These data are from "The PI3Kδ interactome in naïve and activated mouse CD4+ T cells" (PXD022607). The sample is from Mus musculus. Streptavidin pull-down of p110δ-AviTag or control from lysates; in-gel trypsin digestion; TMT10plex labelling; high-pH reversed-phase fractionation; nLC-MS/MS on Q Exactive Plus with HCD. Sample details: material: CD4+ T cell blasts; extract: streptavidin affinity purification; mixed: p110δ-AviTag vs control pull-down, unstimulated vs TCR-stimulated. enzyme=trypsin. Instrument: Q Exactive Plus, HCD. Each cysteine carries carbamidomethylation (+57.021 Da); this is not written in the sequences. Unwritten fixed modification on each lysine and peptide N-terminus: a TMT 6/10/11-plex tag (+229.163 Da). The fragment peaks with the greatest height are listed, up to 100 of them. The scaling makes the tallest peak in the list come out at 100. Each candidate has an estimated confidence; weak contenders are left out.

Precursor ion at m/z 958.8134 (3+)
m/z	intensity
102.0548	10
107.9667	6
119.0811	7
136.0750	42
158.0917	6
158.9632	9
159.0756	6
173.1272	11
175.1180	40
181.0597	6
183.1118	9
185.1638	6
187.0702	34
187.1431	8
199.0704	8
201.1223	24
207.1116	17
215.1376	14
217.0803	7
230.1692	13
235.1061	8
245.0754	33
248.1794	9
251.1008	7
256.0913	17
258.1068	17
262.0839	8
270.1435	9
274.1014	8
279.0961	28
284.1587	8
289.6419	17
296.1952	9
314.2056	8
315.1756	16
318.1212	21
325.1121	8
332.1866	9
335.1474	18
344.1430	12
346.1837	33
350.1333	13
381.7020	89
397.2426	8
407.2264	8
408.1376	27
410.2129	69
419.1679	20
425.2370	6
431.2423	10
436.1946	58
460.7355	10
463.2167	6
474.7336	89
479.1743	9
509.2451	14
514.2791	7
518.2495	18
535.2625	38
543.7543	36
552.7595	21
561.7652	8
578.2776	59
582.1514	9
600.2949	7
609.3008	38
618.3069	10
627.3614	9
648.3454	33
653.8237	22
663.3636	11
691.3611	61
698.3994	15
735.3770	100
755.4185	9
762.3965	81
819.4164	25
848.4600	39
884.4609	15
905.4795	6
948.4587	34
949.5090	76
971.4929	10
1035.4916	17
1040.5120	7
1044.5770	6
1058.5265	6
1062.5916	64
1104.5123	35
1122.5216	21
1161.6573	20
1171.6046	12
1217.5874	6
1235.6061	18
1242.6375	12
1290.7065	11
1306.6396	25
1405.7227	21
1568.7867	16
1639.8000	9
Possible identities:
* GSGM[Oxidation]IAGESSLAYDEVITISLVTCR - confident, 99%
Error: -5.9 ppm; Matched intensity: 70%; Source protein: Acetyl-CoA carboxylase 1 (Acaca, Q5SWU9); Residues: 1798-1822; Species: Mus musculus; Stretches of unproven order: G1-G3
Peaks accounted for: 102.0548 imm E | 136.0750 imm Y | 158.0917 y1-NH3 | 159.0756 int(GE-CO) | 173.1272 int(SL-CO) | 175.1180 y1 | 183.1118 int(SL-H2O) | 187.0702 int(GE) | 187.1431 int(IT-CO) | 199.0704 int(ES-H2O) | 201.1223 int(SL) | 207.1116 int(AY-CO) | 215.1376 int(IT) | 217.0803 int(ES) | 230.1692 whole tag | 235.1061 int(AY) | 245.0754 int(DE) | 251.1008 int(YD-CO) | 256.0913 int(GES-H2O) | 258.1068 int(AGE) | 262.0839 int(TC) | 274.1014 int(GES) | 279.0961 int(YD) | 296.1952 int(VIT-H2O) | 314.2056 int(VIT) | 318.1212 y2-NH3 | 335.1474 y2 | 344.1430 int(DEV) | 350.1333 int(AYD) | 408.1376 int(YDE) | 419.1679 y3-NH3 | 431.2423 b3 | 436.1946 y3 | 463.2167 int(LAYD) | 479.1743 int(AYDE) | 514.2791 b4-CH4SO | 535.2625 y4 | 578.2776 b4 | 627.3614 b5-CH4SO | 648.3454 y5 | 663.3636 a5 | 691.3611 b5 | 698.3994 b6-CH4SO | 735.3770 y6 | 755.4185 b7-CH4SO | 762.3965 b6 | 819.4164 b7 | 848.4600 y7 | 884.4609 b8-CH4SO | 948.4587 b8 | 949.5090 y8 | 971.4929 b9-CH4SO | 1035.4916 b9 | 1044.5770 y9-H2O | 1058.5265 b10-CH4SO | 1062.5916 y9 | 1104.5123 b10-H2O | 1122.5216 b10 | 1161.6573 y10 | 1171.6046 b11-CH4SO | 1217.5874 b11-H2O | 1235.6061 b11 | 1242.6375 b12-CH4SO | 1290.7065 y11 | 1306.6396 b12 | 1405.7227 y12 | 1568.7867 y13